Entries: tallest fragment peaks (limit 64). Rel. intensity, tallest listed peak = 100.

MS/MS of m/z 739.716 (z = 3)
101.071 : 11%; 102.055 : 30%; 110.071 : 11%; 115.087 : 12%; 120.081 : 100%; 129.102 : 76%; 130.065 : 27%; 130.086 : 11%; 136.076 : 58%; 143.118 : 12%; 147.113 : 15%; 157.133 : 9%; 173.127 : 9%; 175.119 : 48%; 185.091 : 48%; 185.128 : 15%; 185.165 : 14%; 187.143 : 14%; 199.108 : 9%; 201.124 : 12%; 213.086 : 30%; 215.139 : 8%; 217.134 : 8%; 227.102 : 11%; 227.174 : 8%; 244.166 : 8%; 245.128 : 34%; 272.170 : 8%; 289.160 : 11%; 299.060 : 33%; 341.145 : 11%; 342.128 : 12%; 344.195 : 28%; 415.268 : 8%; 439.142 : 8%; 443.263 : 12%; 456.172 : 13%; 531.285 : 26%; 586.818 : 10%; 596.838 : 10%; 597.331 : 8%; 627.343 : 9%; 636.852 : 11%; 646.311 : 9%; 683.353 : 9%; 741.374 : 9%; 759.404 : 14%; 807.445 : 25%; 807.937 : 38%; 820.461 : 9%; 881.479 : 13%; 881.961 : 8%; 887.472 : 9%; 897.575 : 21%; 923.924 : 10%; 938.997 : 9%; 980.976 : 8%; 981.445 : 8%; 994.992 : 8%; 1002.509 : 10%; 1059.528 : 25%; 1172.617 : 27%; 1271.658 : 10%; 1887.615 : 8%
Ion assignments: 175.119 is y(1); 289.160 is y(2); 531.285 is y(4); 646.311 is y(5); 759.404 is y(6); 887.472 is y(7); 1002.509 is y(8); 1059.528 is y(9); 1172.617 is y(10); 586.818 is y(10)++; 807.937 is y(14)++; 881.479 is y(15)++; 213.086 is b(2); 342.128 is b(3); 456.172 is b(4); 741.374 is y(6)-H2O; 627.343 is y(11)-H2O++; 439.142 is b(4)-NH3; 185.091 is a(2); 341.145 is internal PEN; 344.195 is internal PFV; 443.263 is internal PFVV; 102.055 is imm E; 120.081 is imm F
Shortlist:
1. DPENFPFVVLGN(deam)KIDLENR [0.90]
Formula: C100H153N25O32; Theoretical neutral mass: 2216.1113 Da; Bonds covered: 13 of 18; From protein: Ras-related protein Rab-7a (RAB7A, P51149); Position in protein: 114-132; Protein's organism: Homo sapiens; Neutral mass: 2216.126 Da

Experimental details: Species sampled: Homo sapiens. Recorded for this sample: strain: primary erythroid progenitor (CFU-E) cells; material: whole cell lysate; clinical group: healthy donor; treatment: unstimulated, growth factor deprived; method: label-free LC-MS/MS, Q Exactive. Proteins were cut into peptides with trypsin. Dissociation method: HCD.